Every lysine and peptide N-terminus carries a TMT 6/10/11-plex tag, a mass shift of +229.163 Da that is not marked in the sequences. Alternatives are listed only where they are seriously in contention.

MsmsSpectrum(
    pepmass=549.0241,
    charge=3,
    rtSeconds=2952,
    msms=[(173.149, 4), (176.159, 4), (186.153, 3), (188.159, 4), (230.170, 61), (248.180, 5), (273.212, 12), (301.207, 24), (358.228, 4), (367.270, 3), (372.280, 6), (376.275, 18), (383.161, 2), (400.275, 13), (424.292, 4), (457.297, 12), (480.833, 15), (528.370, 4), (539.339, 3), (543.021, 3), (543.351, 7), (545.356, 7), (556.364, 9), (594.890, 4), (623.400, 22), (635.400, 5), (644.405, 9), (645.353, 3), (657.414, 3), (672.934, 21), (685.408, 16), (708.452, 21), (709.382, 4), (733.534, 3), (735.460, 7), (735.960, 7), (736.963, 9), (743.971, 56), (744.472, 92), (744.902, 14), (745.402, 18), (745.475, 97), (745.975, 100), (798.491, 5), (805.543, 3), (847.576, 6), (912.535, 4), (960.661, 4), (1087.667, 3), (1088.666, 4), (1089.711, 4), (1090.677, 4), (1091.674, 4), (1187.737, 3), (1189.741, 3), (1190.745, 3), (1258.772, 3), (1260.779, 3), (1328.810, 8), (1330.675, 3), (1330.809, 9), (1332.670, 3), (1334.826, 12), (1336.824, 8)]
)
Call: AVGVELNKK (very high)
Chemical formula: C66[13C]12H136N15[15N]3O19
Calculated monoisotopic mass: 1644.0543 Da
Mass error: -2.3 ppm
Matched intensity: 35%
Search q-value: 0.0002
Protein: Glutathione S-transferase D1 (GstD1, P20432)
Location: 22-30
Taxon: Drosophila melanogaster
Neutral mass: 1644.050 Da
Labelled peaks:
whole tag	230.17
b1+	301.21
y7++	623.40
y8++	672.93
y1+	376.28
b5+	685.41
y4++	480.83
b2+	400.28
a1+	273.21
b3+	457.30
b4+	556.36
y5++	545.36
precursor-NH3+++	543.35
y3+	847.58
a2+	372.28
b8++	635.40
b6+	798.49
y3++	424.29
y6++	594.89
b7+	912.54
y5+	1089.71
y4+	960.66
a4+	528.37
precursor-H2O+++	543.02
y2+	733.53
y2++	367.27
a5+	657.41

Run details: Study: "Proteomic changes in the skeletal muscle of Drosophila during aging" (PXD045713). The sample was taken from Drosophila melanogaster. Sample conditions: run type: fraction series; strain: w1118; material: thorax (skeletal muscle), male; mixed conditions: age 1 week and 8 weeks; fraction: 2. Digested with trypsin. Setup: Orbitrap Fusion, HCD.